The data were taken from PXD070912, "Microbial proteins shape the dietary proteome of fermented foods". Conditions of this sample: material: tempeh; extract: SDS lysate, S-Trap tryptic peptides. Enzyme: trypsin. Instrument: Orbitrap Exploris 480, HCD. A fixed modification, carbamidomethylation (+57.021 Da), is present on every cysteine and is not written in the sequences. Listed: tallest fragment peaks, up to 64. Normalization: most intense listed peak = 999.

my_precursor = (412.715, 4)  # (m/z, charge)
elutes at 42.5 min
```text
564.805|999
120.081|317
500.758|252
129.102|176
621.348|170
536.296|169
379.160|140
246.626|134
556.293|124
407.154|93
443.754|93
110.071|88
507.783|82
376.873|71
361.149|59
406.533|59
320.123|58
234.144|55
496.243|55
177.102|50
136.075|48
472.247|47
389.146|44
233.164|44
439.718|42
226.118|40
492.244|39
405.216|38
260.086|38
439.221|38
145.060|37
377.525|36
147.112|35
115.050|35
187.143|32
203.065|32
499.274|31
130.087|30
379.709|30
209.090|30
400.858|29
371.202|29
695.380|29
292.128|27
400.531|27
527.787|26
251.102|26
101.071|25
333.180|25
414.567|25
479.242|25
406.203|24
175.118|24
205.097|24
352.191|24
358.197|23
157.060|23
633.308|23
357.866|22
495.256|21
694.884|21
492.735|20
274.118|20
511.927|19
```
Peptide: SDGFIGGQCRGPLRK
Reliability: 99%
Could also be: none close
Modifications: only the fixed ones; Share of listed intensity explained: 65%; Bond coverage: 8 of 14; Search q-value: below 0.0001
Peak identities: Q immonium (101.07) | int. GG (115.05) | F immonium (120.08) | y1-H2O (129.10) | y1-NH3 (130.09) | y1 (147.11) | int. GF-CO (177.10) | b2 (203.07) | int. GF (205.10) | b3 (260.09) | int. DGF (320.12) | y9(3+) (357.87) | y9(3+) iso1 (358.20) | y10(3+) (376.87) | a4 (379.16) | b4-H2O (389.15) | b4 (407.15) | y11(3+) (414.57) | y7(2+) (443.75) | y8-NH3(2+) (499.27) | y8(2+) (507.78) | y9-NH3(2+) (527.79) | y9(2+) (536.30) | y10-NH3(2+) (556.29) | y10(2+) (564.81) | y11(2+) (621.35) | y12(2+) (694.88) | y12(2+) iso1 (695.38)